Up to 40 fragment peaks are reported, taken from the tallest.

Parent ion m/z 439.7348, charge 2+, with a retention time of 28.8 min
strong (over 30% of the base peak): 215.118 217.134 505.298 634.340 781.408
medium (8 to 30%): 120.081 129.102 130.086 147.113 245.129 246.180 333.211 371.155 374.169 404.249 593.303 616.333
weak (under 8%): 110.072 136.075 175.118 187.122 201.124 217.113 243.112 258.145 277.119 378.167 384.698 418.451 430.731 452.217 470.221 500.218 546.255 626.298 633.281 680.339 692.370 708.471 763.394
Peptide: PFETASVK [99%]
Modifications: none
Elemental formula: C40H63N9O13
Precursor error: +0.6 ppm
Explained intensity: 81%
Cleavages seen: 7 of 7
Precursor neutral mass: 877.455 Da
Residues whose order the peaks leave open: none
Fragment ions: immonium F 120.081, y1-H2O+ 129.102, y1-NH3+ 130.086, y1+ 147.113, a2+ 217.134, b2+ 245.129, y2+ 246.180, internal ASV 258.145, internal FE 277.119, y3+ 333.211, b3+ 374.169, internal FET 378.167, y4+ 404.249, precursor-H2O++ 430.731, y5+ 505.298, b5+ 546.255, y6-H2O+ 616.333, b6+ 633.281, y6+ 634.340, y7-H2O+ 763.394, y7+ 781.408

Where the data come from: This sample is of Homo sapiens origin. Peptides were produced with trypsin as the protease. Method used for fragmentation: HCD.